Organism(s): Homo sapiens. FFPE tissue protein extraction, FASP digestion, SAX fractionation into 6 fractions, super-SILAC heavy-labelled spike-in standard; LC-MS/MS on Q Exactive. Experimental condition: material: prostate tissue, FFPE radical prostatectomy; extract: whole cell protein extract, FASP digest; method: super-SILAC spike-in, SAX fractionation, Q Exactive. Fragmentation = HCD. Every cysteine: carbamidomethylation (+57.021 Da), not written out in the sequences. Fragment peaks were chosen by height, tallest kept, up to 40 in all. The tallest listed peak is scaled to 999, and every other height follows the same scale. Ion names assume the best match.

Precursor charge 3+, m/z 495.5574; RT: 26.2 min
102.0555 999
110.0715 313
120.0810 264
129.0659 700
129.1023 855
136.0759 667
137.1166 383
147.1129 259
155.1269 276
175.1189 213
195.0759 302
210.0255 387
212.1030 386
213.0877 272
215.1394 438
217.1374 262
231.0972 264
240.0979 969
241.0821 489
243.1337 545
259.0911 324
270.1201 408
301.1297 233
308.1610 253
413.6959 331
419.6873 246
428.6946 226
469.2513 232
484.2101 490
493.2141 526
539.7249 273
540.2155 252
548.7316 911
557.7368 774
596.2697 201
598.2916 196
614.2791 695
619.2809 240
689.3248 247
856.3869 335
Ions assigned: a1 (102.0555), imm(H) (110.0715), int LE-CO (215.1394), int EE-CO (231.0972), b2-H2O (240.0979), b2-NH3 (241.0821), int LE (243.1337), int EE (259.0911), y2 (270.1201), y7-H2O^2+ (419.6873), y7^2+ (428.6946), y4 (469.2513), y8-H2O^2+ (484.2101), y8^2+ (493.2141), y9-H2O^2+ (548.7316), y9^2+ (557.7368), y5 (598.2916), y10^2+ (614.2791), y7 (856.3869)
Top hit: EQLEEEEEAKHN, probability 0.99
Chemical formula: C60H93N17O27
Theoretical neutral mass: 1483.6427 Da
Explained intensity: 56%
Bonds covered: 7 of 11
Protein match: Myosin-9 (MYH9, P35579)
Protein's organism: Homo sapiens
Measured neutral mass: 1483.650 Da
Stretches of unproven order: E1-Q2, A9-K10, H11-N12